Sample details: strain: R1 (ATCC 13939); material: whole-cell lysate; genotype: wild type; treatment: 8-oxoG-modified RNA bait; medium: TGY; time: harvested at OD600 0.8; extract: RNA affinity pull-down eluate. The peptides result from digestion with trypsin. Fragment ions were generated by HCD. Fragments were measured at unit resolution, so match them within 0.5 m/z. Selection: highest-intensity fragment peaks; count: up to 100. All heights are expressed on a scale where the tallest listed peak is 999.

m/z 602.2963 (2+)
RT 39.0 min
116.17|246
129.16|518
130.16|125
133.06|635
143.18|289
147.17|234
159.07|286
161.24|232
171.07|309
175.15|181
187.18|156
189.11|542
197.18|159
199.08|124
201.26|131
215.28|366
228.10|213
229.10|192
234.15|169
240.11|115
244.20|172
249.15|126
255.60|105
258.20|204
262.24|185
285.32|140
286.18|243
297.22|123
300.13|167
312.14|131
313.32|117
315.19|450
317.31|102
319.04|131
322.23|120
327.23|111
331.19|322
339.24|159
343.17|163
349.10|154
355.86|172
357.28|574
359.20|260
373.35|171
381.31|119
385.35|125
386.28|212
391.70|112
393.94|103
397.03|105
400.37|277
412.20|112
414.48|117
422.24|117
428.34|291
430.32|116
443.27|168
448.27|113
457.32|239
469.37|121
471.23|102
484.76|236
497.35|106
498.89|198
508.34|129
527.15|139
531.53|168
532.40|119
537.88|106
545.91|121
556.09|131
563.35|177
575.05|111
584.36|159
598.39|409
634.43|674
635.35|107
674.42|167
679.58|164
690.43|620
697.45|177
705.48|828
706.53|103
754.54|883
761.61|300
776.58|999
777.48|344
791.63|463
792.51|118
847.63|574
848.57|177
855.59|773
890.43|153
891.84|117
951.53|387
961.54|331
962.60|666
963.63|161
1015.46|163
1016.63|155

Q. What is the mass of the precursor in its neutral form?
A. The value is 1202.578 Da, the product of (m/z − 1.00728) and 2.

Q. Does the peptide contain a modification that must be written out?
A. None to report.

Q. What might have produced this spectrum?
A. AGLDAAAADDSVK (high)

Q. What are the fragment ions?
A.
147.17  y1
448.27  y4
563.35  y5
634.43  y6
705.48  y7
776.58  y8
847.63  y9
962.60  y10
129.16  b2
357.28  b4
428.34  b5
430.32  y4-H2O
339.24  b4-H2O
400.37  a5
635.35  y6 M+1
706.53  y7 M+1
777.48  y8 M+1
848.57  y9 M+1
963.63  y10 M+1